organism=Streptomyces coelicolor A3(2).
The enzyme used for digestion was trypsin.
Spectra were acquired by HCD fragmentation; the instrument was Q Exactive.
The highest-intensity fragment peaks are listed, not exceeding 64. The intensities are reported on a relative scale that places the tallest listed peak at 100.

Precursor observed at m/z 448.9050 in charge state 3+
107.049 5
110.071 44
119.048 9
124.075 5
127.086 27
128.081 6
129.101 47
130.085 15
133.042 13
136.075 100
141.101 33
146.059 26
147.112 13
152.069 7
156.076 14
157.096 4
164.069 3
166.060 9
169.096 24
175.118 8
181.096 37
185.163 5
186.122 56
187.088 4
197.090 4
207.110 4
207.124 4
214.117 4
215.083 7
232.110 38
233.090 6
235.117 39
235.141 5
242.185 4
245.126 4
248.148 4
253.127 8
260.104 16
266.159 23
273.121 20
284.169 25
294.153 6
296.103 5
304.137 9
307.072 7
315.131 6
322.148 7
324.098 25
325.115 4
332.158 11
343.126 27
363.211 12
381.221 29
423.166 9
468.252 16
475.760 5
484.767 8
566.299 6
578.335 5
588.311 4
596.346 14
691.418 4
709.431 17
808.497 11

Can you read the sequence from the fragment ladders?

For precursor m/z 448.9050 and charge 3+: neutral mass 1343.693 Da.

Take water plus a proton (19.018) as the start and read the y series from the C-terminus:
y1 147.112: +128.094 = K
y2 284.169: +137.057 = H
y3 381.221: +97.052 = P
y4 468.252: +87.031 = S
y5 596.346: +128.094 = K
y6 709.431: +113.085 = L/I
y7 808.497: +99.066 = V
Final y -> MH+: 536.20 = unidentified residues

Combined: [536.20 Da]VLKSPHK. These steps give only the mass of each gap. Any L could be I.

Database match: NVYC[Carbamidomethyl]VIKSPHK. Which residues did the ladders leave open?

The gap of 536.20 is NVYC[Carbamidomethyl], calculated 536.205.
The whole peptide comes to 1343.702 Da, against 1343.693 measured.

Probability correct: 99%
Identified fragments: 136.08 [imm Y], 186.12 [a2], 129.10 [y1-H2O], 110.07 [imm H], 381.22 [y3], 284.17 [y2], 266.16 [y2-H2O], 709.43 [y6], 468.25 [y4], 130.09 [y1-NH3], 596.35 [y5], 147.11 [y1], 133.04 [imm C(cam)], 363.21 [y3-H2O], 808.50 [y7], 304.14 [SPH-H2O internal], 423.17 [VYC[Carbamidomethyl] internal], 484.77 [y8^2+], 322.15 [SPH internal], 566.30 [y9^2+], 578.34 [y5-H2O], 475.76 [y8-H2O^2+], 214.12 [b2], 691.42 [y6-H2O], 197.09 [b2-NH3]